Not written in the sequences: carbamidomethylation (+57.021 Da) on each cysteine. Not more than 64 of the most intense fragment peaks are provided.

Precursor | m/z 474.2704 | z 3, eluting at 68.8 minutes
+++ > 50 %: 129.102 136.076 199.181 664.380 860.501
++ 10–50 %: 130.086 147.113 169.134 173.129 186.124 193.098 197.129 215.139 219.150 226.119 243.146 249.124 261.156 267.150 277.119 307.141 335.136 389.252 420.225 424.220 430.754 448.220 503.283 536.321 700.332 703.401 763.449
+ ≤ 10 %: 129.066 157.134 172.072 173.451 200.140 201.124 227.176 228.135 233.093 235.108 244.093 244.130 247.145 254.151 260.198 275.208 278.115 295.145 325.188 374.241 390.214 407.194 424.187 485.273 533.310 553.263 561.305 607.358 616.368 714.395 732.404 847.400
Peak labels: y1 at 147.113, y2 at 275.208, y4 at 389.252, y5 at 536.321, y6 at 607.358, y7 at 664.380, y8 at 763.449, y9 at 860.501, y9++ at 430.754, b2 at 227.176, b6 at 561.305, y1-H2O at 129.102, y1-NH3 at 130.086, a2 at 199.181, a6 at 533.310, internal GGG at 172.072, internal IGG at 228.135, internal GGK at 243.146, internal PVG at 254.151, internal GGY at 278.115, internal PVGA at 325.188, internal GGGY at 335.136, internal FGGK at 390.214, immonium Y at 136.076
Sequences that fit: {"IIGGGYPVGAFGGKK": 0.99}
Modified residues: none | Molecular formula: C67H105N17O17 | Calculated mass: 1419.7874 Da | Error: +1.4 ppm | Intensity explained: 50% | Precursor neutral mass: 1419.789 Da | Order not shown by the fragments: G3-Y6
Looks chimeric with: VFFEYNK, charge 2, m/z 473.74; its peaks: b2 at 247.145, y2 at 261.156, y3 at 424.220, y4 at 553.263, y5 at 700.332, y6 at 847.400

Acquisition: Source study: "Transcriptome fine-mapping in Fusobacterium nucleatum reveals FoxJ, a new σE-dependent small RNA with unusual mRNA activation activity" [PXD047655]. Taxon: Fusobacterium nucleatum subsp. nucleatum ATCC 23726. The sample: strain: ATCC 23726; material: cells; genome: NZ_CP028109.1. Enzyme used for proteolysis: trypsin. Data were collected with HCD fragmentation on Orbitrap Fusion.